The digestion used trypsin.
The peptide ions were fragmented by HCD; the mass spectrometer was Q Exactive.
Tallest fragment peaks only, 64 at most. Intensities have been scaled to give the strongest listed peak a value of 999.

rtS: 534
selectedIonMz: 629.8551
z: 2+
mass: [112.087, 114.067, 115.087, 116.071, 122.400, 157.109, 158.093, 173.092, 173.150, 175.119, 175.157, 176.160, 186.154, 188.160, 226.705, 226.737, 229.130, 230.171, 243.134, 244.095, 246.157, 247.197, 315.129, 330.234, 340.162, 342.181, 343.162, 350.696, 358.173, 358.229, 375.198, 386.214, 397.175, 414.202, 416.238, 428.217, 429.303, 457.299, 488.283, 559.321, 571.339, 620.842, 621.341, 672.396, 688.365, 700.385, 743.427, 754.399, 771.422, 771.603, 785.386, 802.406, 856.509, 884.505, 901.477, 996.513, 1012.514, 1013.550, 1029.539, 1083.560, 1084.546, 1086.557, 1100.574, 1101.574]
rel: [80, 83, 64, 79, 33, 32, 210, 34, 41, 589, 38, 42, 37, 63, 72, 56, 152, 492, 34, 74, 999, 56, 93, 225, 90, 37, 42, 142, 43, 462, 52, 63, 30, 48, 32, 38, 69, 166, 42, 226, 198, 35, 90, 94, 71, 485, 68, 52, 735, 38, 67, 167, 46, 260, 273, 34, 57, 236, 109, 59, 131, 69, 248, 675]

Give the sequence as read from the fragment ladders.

Precursor record: m/z 629.8551 | charge 2+ | neutral mass 1257.696 Da.

The y ladder begins at 19.018 (water plus a proton) and is read from the C-terminus:
y1 175.119: +156.101 = R
y2 246.157: +71.038 = A
y3 375.198: +129.041 = E
y4 488.283: +113.085 = L/I
y5 559.321: +71.038 = A
y6 688.365: +129.044 = E
y7 802.406: +114.041 = N
y8 901.477: +99.071 = V
Going from the last y ion to the whole peptide (MH+): 357.23 = Q with the terminal +229.16

The b series is read from the N-terminus and starts from a proton (1.007):
b1 358.229: +357.222 = Q with the terminal +229.16
b2 457.299: +99.070 = V
b3 571.339: +114.040 = N
b4 700.385: +129.046 = E
b5 771.422: +71.037 = A
b6 884.505: +113.083 = L/I
b7 1013.550: +129.045 = E
How far from the last b ion to MH+ minus water? 227.14 = a gap, perhaps A + R, or L/I + N, or Q + V

Answer: the peptide is [TMT6plex]-QVNEAIEAR, with calculated mass 1257.688 Da. Telling L from I takes more than these masses.

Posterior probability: 99%
Marked peaks:
112.087  imm. R-NH3
157.109  y1-H2O
158.093  y1-NH3
175.119  y1
229.130  y2-NH3
230.171  intact tag
243.134  internal IE
244.095  internal NE
246.157  y2
315.129  internal NEA
330.234  a1
343.162  internal VNE
358.173  y3-NH3
358.229  b1
375.198  y3
414.202  internal VNEA
428.217  internal NEAI
429.303  a2
457.299  b2
488.283  y4
559.321  y5
571.339  b3
620.842  parent-H2O^2+
621.341  parent-NH3^2+
672.396  a4
688.365  y6
700.385  b4
743.427  a5
754.399  b5-NH3
771.422  b5
785.386  y7-NH3
802.406  y7
856.509  a6
884.505  b6
901.477  y8
996.513  b7-NH3
1013.550  b7